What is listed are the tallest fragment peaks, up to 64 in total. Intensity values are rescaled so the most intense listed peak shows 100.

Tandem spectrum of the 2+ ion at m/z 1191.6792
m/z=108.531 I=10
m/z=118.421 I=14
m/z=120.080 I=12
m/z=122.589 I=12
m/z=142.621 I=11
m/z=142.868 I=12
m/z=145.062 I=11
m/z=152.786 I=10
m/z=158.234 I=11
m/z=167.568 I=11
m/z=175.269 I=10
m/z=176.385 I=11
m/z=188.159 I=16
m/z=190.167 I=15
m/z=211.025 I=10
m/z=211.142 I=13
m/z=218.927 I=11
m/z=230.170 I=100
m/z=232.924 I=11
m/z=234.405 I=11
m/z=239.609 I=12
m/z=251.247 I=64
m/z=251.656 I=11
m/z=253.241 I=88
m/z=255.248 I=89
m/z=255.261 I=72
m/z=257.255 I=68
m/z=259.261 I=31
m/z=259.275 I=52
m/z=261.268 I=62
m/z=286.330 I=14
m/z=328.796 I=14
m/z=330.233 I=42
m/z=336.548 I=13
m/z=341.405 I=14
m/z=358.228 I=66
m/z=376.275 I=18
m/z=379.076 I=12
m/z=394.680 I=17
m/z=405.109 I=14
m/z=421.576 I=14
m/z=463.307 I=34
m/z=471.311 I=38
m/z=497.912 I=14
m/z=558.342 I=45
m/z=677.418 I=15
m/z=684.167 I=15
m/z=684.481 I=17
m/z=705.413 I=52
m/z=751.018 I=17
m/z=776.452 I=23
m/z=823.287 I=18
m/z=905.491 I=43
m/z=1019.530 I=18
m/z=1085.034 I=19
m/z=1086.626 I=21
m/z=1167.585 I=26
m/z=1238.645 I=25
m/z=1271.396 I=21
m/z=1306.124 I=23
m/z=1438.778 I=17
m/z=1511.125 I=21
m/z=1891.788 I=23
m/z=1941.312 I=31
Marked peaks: {"120.080": "imm F", "230.170": "intact tag", "330.233": "a1", "358.228": "b1", "376.275": "y1", "463.307": "y2", "471.311": "b2", "558.342": "b3", "677.418": "a4", "705.413": "b4", "776.452": "b5", "905.491": "b6", "1019.530": "b7"}
Ranked matches: {"(tmt)-QLSFAENFALSGAAAVISK(tmt)": "99%"}
PTMs: a TMT 6/10/11-plex tag on the N-terminus and a TMT 6/10/11-plex tag on K19
Chemical formula: C103[13C]8H178N24[15N]2O31
Theoretical neutral mass: 2381.3360 Da
Bonds covered: 9 of 18
From protein: ADP/ATP translocase (MGAL_10B012675, A0A8B6GV47)
Order not shown by the fragments: F8-I17

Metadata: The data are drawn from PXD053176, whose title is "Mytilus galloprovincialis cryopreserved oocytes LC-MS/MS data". The sample originates from Mytilus galloprovincialis. Sample conditions: material: oocytes; multiplexed conditions: seawater control, DMSO 1.5 M, ethylene glycol 1.5 M, each cryoprotectant with flash freezing or monitored slow freezing; fraction: 7. Protease used: trypsin. MS/MS acquired on LTQ Orbitrap Elite.